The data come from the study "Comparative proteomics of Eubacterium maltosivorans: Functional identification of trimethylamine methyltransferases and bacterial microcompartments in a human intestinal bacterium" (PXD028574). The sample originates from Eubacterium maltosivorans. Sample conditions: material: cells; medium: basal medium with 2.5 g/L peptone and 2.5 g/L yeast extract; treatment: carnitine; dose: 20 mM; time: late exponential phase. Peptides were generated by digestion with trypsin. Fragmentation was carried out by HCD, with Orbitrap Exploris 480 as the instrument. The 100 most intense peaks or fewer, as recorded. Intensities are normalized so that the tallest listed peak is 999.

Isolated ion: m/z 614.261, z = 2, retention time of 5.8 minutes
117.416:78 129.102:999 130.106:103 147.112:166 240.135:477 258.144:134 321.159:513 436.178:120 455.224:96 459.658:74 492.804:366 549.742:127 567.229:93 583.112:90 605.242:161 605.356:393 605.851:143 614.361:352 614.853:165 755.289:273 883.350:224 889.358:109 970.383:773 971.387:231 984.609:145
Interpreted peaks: y1 +K = 147.112, y2 +C[+71.0371] = 321.159, y4 +MD = 567.229, y6 +GM = 755.289, y8 +GA = 883.350, y9 +S = 970.383, y10++ +K = 549.742, b2 +EK = 258.144, y1-H2O = 129.102, b2-H2O = 240.135, b5-H2O = 455.224, b9-H2O = 889.358, y1-H2O isotope = 130.106, y9 isotope = 971.387
Peptide: EKSGAGMMDC[+71.0371]K
Est. probability: 0.90
Also possible: -
Elemental formula: C47H82N14O18S3
Backbone bonds with an ion: 7 of 10
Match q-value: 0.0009
Protein: Elongation factor Ts (tsf, A0A2A5TA19)
Organism: Eubacterium maltosivorans
Measured neutral mass: 1226.507 Da
Stretches of unproven order: G4-A5, G6-M7, M8-D9